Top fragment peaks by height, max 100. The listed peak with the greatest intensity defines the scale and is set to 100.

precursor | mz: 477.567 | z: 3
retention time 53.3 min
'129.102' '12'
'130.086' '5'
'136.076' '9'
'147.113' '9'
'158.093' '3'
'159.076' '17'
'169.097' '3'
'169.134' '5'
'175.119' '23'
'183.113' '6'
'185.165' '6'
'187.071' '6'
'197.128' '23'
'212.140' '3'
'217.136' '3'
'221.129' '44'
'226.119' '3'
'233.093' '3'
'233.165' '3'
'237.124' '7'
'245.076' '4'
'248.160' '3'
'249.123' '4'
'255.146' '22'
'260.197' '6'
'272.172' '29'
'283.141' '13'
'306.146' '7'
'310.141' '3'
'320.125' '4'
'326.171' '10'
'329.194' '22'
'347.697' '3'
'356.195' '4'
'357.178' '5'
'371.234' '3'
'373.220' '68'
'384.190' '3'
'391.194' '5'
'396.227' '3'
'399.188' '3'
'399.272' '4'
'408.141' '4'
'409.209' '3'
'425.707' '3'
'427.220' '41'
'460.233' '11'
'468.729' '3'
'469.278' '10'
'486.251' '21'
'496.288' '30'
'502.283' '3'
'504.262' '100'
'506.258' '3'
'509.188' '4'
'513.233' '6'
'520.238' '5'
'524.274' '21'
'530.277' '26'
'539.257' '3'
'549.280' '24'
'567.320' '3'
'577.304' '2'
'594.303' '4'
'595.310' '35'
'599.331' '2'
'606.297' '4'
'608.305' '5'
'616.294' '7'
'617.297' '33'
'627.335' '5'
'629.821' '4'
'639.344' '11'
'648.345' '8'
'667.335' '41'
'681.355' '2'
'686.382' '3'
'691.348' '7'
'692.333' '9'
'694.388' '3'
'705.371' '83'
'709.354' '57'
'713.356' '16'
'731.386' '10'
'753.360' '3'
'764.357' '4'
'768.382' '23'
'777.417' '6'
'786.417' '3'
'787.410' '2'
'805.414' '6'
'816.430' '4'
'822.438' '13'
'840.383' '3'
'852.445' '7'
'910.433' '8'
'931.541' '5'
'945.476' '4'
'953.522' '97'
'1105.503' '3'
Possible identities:
  RELMHFPESER, probability 0.90
Monoisotopic mass: 1429.6772 Da
Bonds covered: 6 of 10
From protein: Amine oxidase domain-containing protein (g.28406, A0A1B6GBZ3)
Measured neutral mass: 1429.679 Da
Residues whose order the peaks leave open: R1-M4, S9-E10
Explained peaks:
- y1-NH3, 158.093
- y1, 175.119
- y3, 391.194
- b6-NH3^2, 399.188
- a4, 502.283
- y4, 520.238
- b4, 530.277
- y5, 617.297
- a5, 639.344
- b5, 667.335
- y6, 764.357
Another precursor seems to contribute: TFGVYNPR (2+, m/z 477.25): b2 249.123, y2 272.172, b3 306.146, y4 549.280, y5 648.345, y6 705.371

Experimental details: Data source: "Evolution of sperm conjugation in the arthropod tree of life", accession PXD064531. Enzymatic digestion was performed using trypsin. The instrument was Orbitrap Fusion Lumos.